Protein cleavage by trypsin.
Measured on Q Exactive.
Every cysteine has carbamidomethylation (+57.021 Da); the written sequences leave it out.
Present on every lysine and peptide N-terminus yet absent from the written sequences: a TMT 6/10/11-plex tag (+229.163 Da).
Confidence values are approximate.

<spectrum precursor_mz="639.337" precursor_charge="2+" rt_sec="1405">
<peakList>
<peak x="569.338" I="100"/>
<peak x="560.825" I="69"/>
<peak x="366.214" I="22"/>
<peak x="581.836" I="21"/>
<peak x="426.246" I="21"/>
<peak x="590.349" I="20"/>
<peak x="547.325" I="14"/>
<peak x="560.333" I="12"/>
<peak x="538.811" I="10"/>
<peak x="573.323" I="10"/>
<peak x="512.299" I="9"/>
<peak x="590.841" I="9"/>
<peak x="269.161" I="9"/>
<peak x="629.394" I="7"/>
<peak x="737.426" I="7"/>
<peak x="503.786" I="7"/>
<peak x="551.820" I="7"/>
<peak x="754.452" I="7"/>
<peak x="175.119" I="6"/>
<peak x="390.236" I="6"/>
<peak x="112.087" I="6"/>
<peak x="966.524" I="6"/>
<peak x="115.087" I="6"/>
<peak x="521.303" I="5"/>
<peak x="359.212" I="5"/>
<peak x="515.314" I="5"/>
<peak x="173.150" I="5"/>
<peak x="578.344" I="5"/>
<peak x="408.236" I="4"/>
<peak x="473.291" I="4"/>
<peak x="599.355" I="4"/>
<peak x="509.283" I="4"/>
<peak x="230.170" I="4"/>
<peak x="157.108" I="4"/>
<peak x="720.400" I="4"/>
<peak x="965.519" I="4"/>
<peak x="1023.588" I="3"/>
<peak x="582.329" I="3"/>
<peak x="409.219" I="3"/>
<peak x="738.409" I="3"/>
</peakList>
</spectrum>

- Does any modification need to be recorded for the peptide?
  Yes, as follows: phosphorylation on T4.

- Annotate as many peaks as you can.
    175.119 y1 +R
  426.246 y4 +PPG
  359.212 b1 +E
  515.314 b2 +R
  157.108 y1-18
  408.236 y4-18
  409.219 y4-17
  509.283 y5-98
  754.452 b4-98
  590.349 precursor-98^2+
  112.087 R-17 immonium
  230.170 cleaved tag

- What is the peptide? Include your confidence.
  ERRT[Phospho]PPGR
Confidence: 99%